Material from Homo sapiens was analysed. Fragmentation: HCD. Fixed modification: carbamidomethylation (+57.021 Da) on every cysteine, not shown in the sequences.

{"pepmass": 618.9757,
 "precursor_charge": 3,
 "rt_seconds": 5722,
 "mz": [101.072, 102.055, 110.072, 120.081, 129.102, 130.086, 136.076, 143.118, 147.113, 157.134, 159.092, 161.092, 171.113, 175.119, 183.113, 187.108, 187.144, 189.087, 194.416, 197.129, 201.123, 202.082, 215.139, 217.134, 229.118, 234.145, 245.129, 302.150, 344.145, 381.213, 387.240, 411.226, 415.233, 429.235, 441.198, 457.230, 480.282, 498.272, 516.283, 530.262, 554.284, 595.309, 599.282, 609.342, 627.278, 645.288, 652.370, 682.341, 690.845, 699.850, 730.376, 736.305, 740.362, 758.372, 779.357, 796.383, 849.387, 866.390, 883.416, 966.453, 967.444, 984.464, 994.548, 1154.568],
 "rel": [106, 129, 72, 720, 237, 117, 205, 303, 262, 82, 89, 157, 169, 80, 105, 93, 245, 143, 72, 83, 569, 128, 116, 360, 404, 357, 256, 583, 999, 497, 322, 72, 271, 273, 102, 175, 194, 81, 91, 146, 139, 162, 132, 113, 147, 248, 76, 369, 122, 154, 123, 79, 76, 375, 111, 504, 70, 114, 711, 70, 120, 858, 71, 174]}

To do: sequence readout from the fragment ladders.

Neutral precursor mass: 1853.905 Da, from m/z 618.9757 at charge 3+.

Beginning at water plus a proton (19.018), read the y ions from the C-terminus:
y1 147.113: +128.095 = K
y2 234.145: +87.032 = S
y3 381.213: +147.068 = F
y4 480.282: +99.069 = V
y5 595.309: +115.027 = D
y6 682.341: +87.032 = S
y7 796.383: +114.042 = N
y8 883.416: +87.033 = S
y9 984.464: +101.048 = T
y11 1154.568: +170.104 = a gap that may be A + V, or G + L/I (this step gives no order)
MH+ - last y ion: 700.34 = an unread stretch

In the b series, reading runs from the N-terminus and begins at a proton (1.007):
b2 229.118: +228.111 = a gap that may be D + L/I, or E + V, or M + P (this step gives no order)
b3 344.145: +115.027 = D
b4 457.230: +113.085 = L/I
b5 554.284: +97.054 = P
b7 758.372: +204.088 = a gap that may be F + G (this step gives no order)

b 554.284 plus y 1154.568 differs from the neutral mass plus two protons by 147.07 = F
b 758.372 plus y 1154.568 differs from the neutral mass plus two protons by 57.02 = G
b 758.372 plus y 984.464 differs from the neutral mass plus two protons by 113.08 = L/I

Reading, N- to C-terminus: <228.111>DLPFGLTSNSDVFSK (unresolved stretches are given as masses). L = Leu or Ile.

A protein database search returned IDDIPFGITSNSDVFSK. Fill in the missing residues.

228.111 = ID (calculated 228.111)
Its calculated mass is 1853.905 Da, and the precursor gives 1853.905.

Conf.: very strong
Annotation:
- imm F, 120.081
- y(1)-18, 129.102
- y(1)-17, 130.086
- GI-28 internal, 143.118
- y(1), 147.113
- TS-28 internal, 161.092
- GI internal, 171.113
- IT-28 internal, 187.144
- TS internal, 189.087
- IT-18 internal, 197.129
- a(2), 201.123
- SN internal, 202.082
- IT internal, 215.139
- PF-28 internal, 217.134
- b(2), 229.118
- y(2), 234.145
- PF internal, 245.129
- PFG internal, 302.150
- b(3), 344.145
- y(3), 381.213
- IPFG internal, 415.233
- a(4), 429.235
- DDIP internal, 441.198
- b(4), 457.230
- y(4), 480.282
- PFGIT internal, 516.283
- b(5), 554.284
- y(5), 595.309
- y(6), 682.341
- y(13)-18(2+), 690.845
- y(13)(2+), 699.850
- a(7), 730.376
- b(7)-18, 740.362
- b(7), 758.372
- y(7)-17, 779.357
- y(7), 796.383
- y(8)-17, 866.390
- y(8), 883.416
- y(9)-18, 966.453
- y(9)-17, 967.444
- y(9), 984.464
- y(11), 1154.568